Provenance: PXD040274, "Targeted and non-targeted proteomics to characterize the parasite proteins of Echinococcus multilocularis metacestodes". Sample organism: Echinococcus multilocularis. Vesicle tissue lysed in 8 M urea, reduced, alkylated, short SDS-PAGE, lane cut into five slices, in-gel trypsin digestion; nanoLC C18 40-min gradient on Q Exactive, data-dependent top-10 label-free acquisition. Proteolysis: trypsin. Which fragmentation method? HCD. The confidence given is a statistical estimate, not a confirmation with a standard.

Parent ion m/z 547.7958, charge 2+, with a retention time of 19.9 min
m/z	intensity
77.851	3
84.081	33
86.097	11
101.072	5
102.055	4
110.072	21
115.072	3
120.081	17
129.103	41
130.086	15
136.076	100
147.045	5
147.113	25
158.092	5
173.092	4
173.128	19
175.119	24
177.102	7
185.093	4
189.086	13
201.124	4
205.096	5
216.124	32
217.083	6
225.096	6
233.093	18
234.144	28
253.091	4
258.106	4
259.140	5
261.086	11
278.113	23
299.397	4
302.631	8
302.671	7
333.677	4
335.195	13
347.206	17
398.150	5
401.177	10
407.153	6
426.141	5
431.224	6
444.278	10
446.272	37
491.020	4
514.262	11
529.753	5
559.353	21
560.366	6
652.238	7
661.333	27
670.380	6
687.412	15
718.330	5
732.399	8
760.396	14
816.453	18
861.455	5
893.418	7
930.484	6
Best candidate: REDIFVTSK 0.50 / REDLFVTSK 0.50
The sequence fits with Ile and with Leu.
Precursor neutral mass: 1093.577 Da
Fragment annotation under the best match: 129.103 -> y1-18; 84.081 -> Imm-K-17; 234.144 -> y2; 661.333 -> b5; 147.113 -> y1; 120.081 -> Imm-F; 130.086 -> y1-17; 760.396 -> b6; 335.195 -> y3; 86.097 -> Imm-L/I; 514.262 -> b4; 401.177 -> b3; 732.399 -> a6; 930.484 -> b8-18; 431.224 -> b7(2+); 861.455 -> b7; 102.055 -> Imm-E